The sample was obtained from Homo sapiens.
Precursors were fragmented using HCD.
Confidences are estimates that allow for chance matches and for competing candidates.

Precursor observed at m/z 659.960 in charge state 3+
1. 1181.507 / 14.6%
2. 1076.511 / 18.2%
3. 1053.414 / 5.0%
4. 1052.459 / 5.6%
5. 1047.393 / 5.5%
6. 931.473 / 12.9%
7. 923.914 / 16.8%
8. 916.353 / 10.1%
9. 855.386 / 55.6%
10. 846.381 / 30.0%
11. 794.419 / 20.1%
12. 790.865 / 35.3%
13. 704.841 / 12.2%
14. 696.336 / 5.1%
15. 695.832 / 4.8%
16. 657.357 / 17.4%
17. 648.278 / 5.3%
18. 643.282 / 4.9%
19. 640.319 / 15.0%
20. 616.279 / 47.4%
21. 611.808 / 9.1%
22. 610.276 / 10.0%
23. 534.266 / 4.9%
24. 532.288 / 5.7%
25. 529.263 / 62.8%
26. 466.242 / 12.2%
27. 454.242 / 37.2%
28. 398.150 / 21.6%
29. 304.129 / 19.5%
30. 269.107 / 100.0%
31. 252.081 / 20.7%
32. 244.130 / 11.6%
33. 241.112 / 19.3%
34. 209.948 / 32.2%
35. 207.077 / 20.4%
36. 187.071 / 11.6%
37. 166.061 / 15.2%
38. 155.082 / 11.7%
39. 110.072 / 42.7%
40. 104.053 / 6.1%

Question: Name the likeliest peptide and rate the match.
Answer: MHEGDEGPGHHHKPGLGEG, 99%

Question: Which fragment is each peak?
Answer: 104.053 is imm. M | 110.072 is imm. H | 155.082 is internal-GP | 187.071 is y2-H2O | 241.112 is a2 | 269.107 is b2 | 398.150 is b3 | 466.242 is y9++ | 529.263 is y6 | 611.808 is y12++ | 616.279 is y18+++ | 640.319 is y13++ | 657.357 is y7 | 695.832 is y14-H2O++ | 696.336 is y14-H2O++ isotope | 704.841 is y14++ | 790.865 is y16++ | 794.419 is y8 | 846.381 is y17-H2O++ | 855.386 is y17++ | 923.914 is y18++ | 931.473 is y9 | 1047.393 is b10